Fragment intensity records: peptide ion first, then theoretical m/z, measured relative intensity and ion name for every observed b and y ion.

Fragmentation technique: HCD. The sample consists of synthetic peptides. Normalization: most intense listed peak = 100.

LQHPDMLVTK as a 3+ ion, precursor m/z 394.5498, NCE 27
• (803.433 100) <y7>
• (147.113 83) <y1>
• (248.160 67) <y2>
• (402.220 47) <y7^2>
• (347.229 45) <y3>
• (379.209 34) <b3>
• (722.329 29) <b6>
• (460.313 24) <y4>
• (470.750 21) <y8^2>
• (835.413 20) <b7>
• (706.380 20) <y6>
• (296.148 20) <b5^2>
• (591.353 19) <y5>
• (242.150 6) <b2>
• (361.668 3) <b6^2>

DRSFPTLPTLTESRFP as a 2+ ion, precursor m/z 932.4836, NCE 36
• (874.970 100) <y15^2>
• (1047.547 46) <y9>
• (506.272 42) <y4>
• (801.418 41) <b14^2>
• (817.420 33) <b7>
• (1358.731 27) <y12>
• (263.139 16) <y2>
• (272.135 15) <b2>
• (116.071 14) <y1>
• (359.167 11) <b3>
• (736.362 7) <y6>
• (950.494 7) <y8>
• (704.336 7) <b6>
• (1160.631 7) <y10>
• (635.315 6) <y5>
• (1261.679 5) <y11>
• (1128.605 5) <b10>
• (524.277 5) <y9^2>
• (1015.521 4) <b9>
• (419.240 4) <y3>
• (849.446 4) <y7>
• (615.330 2) <b11^2>

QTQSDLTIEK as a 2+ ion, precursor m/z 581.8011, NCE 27
• (805.430 100) <y7>
• (933.489 44) <y8>
• (490.287 39) <y4>
• (718.398 38) <y6>
• (276.155 37) <y2>
• (603.371 35) <y5>
• (147.113 27) <y1>
• (389.239 22) <y3>
• (230.114 21) <b2>
• (1034.536 12) <y9>
• (467.248 10) <y8^2>
• (517.772 5) <y9^2>
• (358.172 2) <b3>
• (445.204 1) <b4>

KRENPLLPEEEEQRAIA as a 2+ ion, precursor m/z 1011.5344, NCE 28
• (874.950 100) <b14^2>
• (967.010 87) <b16^2>
• (558.336 79) <y5>
• (1171.559 64) <y10>
• (947.487 49) <y16^2>
• (851.510 37) <b7>
• (687.378 35) <y6>
• (816.421 33) <y7>
• (528.289 29) <b4>
• (1077.605 26) <b9>
• (910.469 25) <b15^2>
• (1464.733 23) <b12>
• (945.464 22) <y8>
• (285.203 15) <b2>

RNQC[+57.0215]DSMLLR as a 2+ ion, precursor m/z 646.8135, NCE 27
• (674.267 100) <b5>
• (619.360 96) <y5>
• (175.119 47) <y1>
• (1118.508 28) <b9>
• (1005.424 24) <b8>
• (1136.519 19) <y9>
• (892.340 18) <b7>
• (761.299 6) <b6>
• (1022.476 4) <y8>
• (503.216 3) <b8^2>
• (288.203 3) <y2>
• (532.328 3) <y4>
• (734.387 3) <y6>

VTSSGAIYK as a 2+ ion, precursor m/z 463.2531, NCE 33
• (725.383 100) <y7>
• (310.176 70) <y2>
• (826.430 57) <y8>
• (201.123 34) <b2>
• (638.351 29) <y6>
• (423.260 20) <y3>
• (551.319 18) <y5>
• (147.113 15) <y1>
• (494.297 6) <y4>
• (319.679 1) <y6^2>
• (413.719 1) <y8^2>
• (503.246 1) <b6>
• (363.195 1) <y7^2>

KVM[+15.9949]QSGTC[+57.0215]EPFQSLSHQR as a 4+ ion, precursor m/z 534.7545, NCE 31
• (550.286 100) <y9^2>
• (727.385 44) <y6>
• (527.268 37) <y4>
• (855.443 28) <y7>
• (647.318 26) <b6>
• (367.193 25) <y9^3>
• (175.119 17) <y1>
• (501.759 13) <y8^2>
• (440.236 13) <y3>
• (640.353 13) <y5>
• (748.366 12) <b7>
• (1002.512 12) <y8>
• (374.687 10) <b7^2>
• (1099.564 9) <y9>
• (694.822 9) <y11^2>
• (303.178 9) <y2>
• (745.346 8) <y12^2>
• (428.225 8) <y7^2>
• (817.373 6) <y14^2>
• (503.265 6) <b4>
• (375.206 4) <b3>
• (614.807 3) <y10^2>
• (590.297 3) <b5>
• (264.138 3) <y4^2>
• (908.396 3) <b8>
• (320.680 3) <y5^2>
• (220.622 3) <y3^2>
• (364.196 3) <y6^2>
• (228.171 2) <b2>
• (295.652 2) <b5^2>
• (147.417 1) <y3^3>

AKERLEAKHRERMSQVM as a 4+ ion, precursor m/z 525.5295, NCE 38
• (617.664 100) <b15^3>
• (633.993 98) <y15^3>
• (676.691 52) <y16^3>
• (150.058 33) <y1>
• (574.978 28) <b14^3>
• (590.979 16) <y14^3>
• (686.850 13) <y11^2>
• (650.687 13) <b16^3>
• (727.410 9) <b6>
• (751.359 7) <y6>
• (751.372 7) <y12^2>
• (200.139 5) <b2>
• (807.914 4) <y13^2>
• (587.284 4) <y9^2>
• (249.127 4) <y2>
• (925.992 3) <b15^2>
• (861.963 3) <b14^2>
• (329.182 2) <b3>
• (518.755 2) <y8^2>
• (485.283 2) <b4>
• (502.287 1) <b12^3>
• (243.141 1) <b6^3>
• (243.145 1) <b4^2>
• (364.208 1) <b6^2>

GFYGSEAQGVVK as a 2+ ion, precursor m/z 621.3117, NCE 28
• (874.463 100) <y9>
• (1037.526 38) <y10>
• (817.441 36) <y8>
• (519.267 32) <y10^2>
• (601.367 28) <y6>
• (205.097 21) <b2>
• (730.409 20) <y7>
• (402.271 16) <y4>
• (246.181 16) <y2>
• (530.330 11) <y5>
• (147.113 11) <y1>
• (368.160 10) <b3>
• (425.182 6) <b4>
• (345.250 3) <y3>
• (409.224 2) <y8^2>
• (512.214 2) <b5>
• (996.442 1) <b10>
• (641.257 1) <b6>
• (592.801 1) <y11^2>
• (840.352 1) <b8>
• (712.294 1) <b7>
• (437.735 1) <y9^2>
• (897.374 1) <b9>
• (1095.510 1) <b11>
• (365.708 1) <y7^2>